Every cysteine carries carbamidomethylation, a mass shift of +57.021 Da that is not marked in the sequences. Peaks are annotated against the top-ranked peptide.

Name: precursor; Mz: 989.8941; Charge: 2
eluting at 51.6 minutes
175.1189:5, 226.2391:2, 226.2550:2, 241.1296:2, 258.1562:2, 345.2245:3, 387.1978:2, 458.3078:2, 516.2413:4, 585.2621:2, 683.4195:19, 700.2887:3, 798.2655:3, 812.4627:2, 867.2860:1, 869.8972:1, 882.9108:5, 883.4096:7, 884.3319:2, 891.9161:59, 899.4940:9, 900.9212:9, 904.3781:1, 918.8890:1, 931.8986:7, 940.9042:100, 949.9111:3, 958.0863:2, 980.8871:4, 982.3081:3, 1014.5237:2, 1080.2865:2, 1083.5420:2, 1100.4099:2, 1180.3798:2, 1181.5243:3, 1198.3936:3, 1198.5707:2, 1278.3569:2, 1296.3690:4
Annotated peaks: 175.12 y1; 345.22 y3; 458.31 y4; 683.42 y6; 812.46 y7; 899.49 y8; 1014.52 y9; 1181.52 y10; 258.16 b2; 387.20 b3; 516.24 b4; 798.27 b6; 1080.29 b8; 1296.37 b10; 1083.54 y10-H3PO4; 1198.57 y11-H3PO4; 241.13 b2-NH3; 585.26 b5-H3PO4; 700.29 b6-H3PO4; 867.29 b7-H3PO4; 982.31 b8-H3PO4; 1198.39 b10-H3PO4; 1278.36 b10-H2O; 940.90 parent-H3PO4 2+; 980.89 parent-H2O 2+
Top hit: TREES[+79.9663]DS[+79.9663]DSEPQLGLR - 99%
PTMs: phosphorylation on S5 and phosphorylation on S7
Elemental formula: C72H121N23O38P2
Theoretical neutral mass: 1977.7718 Da
Error: +0.9 ppm
Intensity explained: 64%
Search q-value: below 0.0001

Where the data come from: Species: Arabidopsis thaliana. Phosphopeptides enriched by HAMMOC (hydroxy acid-modified metal oxide chromatography); label-free quantification by data-dependent acquisition on a Q Exactive. Experimental condition: strain: Col-0; genotype: wild type; material: root; treatment: abscisic acid (ABA); dose: 50 µM; time: 0 min; extract: phosphopeptide enrichment (HAMMOC). Proteolysis was carried out with trypsin. MS/MS on Q Exactive, fragmentation by HCD.